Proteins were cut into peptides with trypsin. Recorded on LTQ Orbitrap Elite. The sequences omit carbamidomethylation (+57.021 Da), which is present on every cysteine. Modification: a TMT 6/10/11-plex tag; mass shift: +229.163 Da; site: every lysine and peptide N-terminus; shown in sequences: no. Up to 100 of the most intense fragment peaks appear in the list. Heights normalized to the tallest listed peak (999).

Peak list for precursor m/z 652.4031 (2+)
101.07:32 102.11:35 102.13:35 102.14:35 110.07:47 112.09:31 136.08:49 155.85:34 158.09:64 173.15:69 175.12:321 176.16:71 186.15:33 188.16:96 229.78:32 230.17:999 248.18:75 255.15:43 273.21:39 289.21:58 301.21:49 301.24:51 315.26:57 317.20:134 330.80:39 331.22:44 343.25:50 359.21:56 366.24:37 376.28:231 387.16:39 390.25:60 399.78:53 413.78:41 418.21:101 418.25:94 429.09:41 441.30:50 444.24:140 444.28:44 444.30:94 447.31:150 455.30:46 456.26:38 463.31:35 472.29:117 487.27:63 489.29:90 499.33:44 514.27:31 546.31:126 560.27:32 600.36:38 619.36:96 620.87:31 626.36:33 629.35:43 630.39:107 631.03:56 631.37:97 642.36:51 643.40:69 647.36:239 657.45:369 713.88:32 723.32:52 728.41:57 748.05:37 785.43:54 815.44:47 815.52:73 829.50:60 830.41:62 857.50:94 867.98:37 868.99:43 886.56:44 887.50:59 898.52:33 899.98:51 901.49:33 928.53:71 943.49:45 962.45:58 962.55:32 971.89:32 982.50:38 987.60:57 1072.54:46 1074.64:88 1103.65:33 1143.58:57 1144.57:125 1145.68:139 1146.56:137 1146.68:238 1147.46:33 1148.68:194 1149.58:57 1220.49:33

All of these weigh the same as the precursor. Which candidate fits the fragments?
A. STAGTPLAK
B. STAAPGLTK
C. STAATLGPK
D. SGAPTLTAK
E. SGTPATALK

Option A. Matching the b and y ions to the spectrum gives 13 for A, 8 for B, 8 for C, 6 for D and 5 for E.

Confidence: high, 99%
Peak identities: 376.28 y1, 447.31 y2, 657.45 y4, 815.52 y6, 886.56 y7, 987.60 y8, 317.20 b1, 418.25 b2, 489.29 b3, 546.31 b4, 647.36 b5, 857.50 b7, 928.53 b8, 289.21 a1, 390.25 a2, 619.36 a5, 829.50 a7, 643.40 prec-H2O++, 230.17 tag ion